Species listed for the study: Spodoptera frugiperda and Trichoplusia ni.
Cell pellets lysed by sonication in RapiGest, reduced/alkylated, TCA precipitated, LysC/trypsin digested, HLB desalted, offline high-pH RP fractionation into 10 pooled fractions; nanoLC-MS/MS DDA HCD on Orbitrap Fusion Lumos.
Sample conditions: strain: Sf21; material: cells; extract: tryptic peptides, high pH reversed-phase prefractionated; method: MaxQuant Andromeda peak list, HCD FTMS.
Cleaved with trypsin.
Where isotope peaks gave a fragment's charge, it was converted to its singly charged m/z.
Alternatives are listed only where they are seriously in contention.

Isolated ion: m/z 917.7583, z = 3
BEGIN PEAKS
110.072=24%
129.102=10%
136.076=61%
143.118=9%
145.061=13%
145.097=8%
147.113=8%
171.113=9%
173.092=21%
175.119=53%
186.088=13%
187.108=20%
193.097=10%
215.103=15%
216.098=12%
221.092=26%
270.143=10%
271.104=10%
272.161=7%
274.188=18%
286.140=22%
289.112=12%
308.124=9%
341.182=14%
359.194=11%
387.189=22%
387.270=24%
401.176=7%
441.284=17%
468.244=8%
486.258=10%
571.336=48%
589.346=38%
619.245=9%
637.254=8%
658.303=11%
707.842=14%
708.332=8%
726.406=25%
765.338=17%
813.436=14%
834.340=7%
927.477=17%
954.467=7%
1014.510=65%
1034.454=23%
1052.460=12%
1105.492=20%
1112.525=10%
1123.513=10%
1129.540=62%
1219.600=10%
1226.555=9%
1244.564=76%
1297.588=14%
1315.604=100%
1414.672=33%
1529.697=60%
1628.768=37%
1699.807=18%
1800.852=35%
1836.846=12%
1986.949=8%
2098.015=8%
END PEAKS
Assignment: YGSGSGQQSVTAVDVSDDSNSHWLVR
Reliability: 0.99
Formula: C115H175N35O44 | Bond coverage: 13 of 25 | Taxon: Trichoplusia ni | Neutral mass: 2750.253 Da | Order not shown by the fragments: Y1-G2, G4-Q7, S9-V10, S16-W23
Annotated peaks:
* 110.072 = imm. H
* 136.076 = imm. Y
* 143.118 = int(AV-28)
* 145.061 = int(GS)
* 145.097 = int(TA-28)
* 171.113 = int(AV)
* 173.092 = int(TA)
* 175.119 = y1
* 186.088 = int(GQ)
* 187.108 = int(SV)
* 193.097 = a2
* 215.103 = int(VD)
* 216.098 = int(QS)
* 221.092 = b2
* 271.104 = int(SNS-18)
* 272.161 = int(VTA)
* 274.188 = y2
* 286.140 = int(AVD)
* 289.112 = int(SNS)
* 308.124 = b3
* 359.194 = int(SVTA)
* 387.189 = int(TAVD)
* 387.270 = y3
* 401.176 = int(SGQQ)
* 619.245 = b7-18
* 637.254 = b7
* 658.303 = y11^2
* 707.842 = y12^2
* 834.340 = b9-18
* 1034.454 = b11-18
* 1052.460 = b11
* 1105.492 = b12-18
* 1123.513 = b12
* 1297.588 = y11-18
* 1315.604 = y11
* 1414.672 = y12
* 1529.697 = y13
* 1628.768 = y14
* 1699.807 = y15
* 1800.852 = y16
* 1986.949 = y18